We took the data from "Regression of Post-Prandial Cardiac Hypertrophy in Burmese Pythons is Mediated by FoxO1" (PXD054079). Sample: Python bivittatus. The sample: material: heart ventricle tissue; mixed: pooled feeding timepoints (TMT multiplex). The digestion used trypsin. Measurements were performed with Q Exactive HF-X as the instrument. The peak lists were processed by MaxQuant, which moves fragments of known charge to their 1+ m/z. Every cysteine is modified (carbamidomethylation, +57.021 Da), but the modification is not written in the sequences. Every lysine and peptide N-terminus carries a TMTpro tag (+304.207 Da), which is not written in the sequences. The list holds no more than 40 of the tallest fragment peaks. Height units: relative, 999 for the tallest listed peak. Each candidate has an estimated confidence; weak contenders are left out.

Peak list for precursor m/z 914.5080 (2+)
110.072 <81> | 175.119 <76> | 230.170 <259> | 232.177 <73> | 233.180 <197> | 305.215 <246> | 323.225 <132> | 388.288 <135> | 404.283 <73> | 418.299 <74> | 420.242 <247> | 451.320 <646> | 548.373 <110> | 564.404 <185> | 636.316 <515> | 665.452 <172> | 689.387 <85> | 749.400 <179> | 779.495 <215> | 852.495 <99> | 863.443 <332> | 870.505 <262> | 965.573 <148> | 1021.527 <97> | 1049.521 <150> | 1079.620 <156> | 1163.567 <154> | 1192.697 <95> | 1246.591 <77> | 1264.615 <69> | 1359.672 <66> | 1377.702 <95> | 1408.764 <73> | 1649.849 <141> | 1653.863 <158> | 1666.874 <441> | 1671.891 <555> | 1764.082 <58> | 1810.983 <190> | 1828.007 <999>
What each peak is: whole tag (305.215), b1 (420.242), y1 (451.320), y2 (564.404), b3 (636.316), y3 (665.452), b4 (749.400), y4 (779.495), b5 (863.443), y5 (965.573), a6 (1021.527), b6 (1049.521), y6 (1079.620), b7 (1163.567), y7 (1192.697), b8-18 (1246.591), b8 (1264.615), b9 (1377.702), y9 (1408.764), precursor (1828.007)
Proposed peptides: {"DTDINWNTLK": "99%"}
PTMs: only the fixed ones
Intensity explained: 60%
Residues the ladder does not order: T2-D3